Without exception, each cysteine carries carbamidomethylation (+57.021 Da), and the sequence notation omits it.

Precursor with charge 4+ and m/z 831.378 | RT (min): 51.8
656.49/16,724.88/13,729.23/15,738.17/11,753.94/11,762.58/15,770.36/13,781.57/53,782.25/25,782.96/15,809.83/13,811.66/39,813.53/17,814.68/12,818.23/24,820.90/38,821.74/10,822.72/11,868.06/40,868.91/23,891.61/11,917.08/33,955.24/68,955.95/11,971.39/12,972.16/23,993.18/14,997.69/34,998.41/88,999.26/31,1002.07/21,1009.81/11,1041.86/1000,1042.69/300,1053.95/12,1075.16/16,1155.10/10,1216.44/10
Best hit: TVMENFVAFVDKCCAADDKE[Methyl]ACFAVEGPK [0.10] or TVMENFVAFVDKCCAADDKEACFAVE[Methyl]GPK [0.10] or TVMENFVAFVDKCCAAD[Methyl]DKEACFAVEGPK [0.05] or TVMENFVAFVDKCCAADD[Methyl]KEACFAVEGPK [0.05]
Same sequence; the site is what is uncertain.
Fragment matches, taking the likeliest candidate: 811.66 y15²⁺, 868.06 y23³⁺, 917.08 y24³⁺, 1041.86 y27³⁺

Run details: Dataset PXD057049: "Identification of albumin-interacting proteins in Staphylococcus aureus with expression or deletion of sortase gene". Material from Staphylococcus aureus was analysed. Recorded for this sample: genotype: srtA deletion; treatment: albumin bait; extract: albumin pull-down. The digesting enzyme was trypsin. Fragmentation: CID; instrument: LTQ Orbitrap Elite. Fragment masses are of low resolution, good to about 0.5 m/z.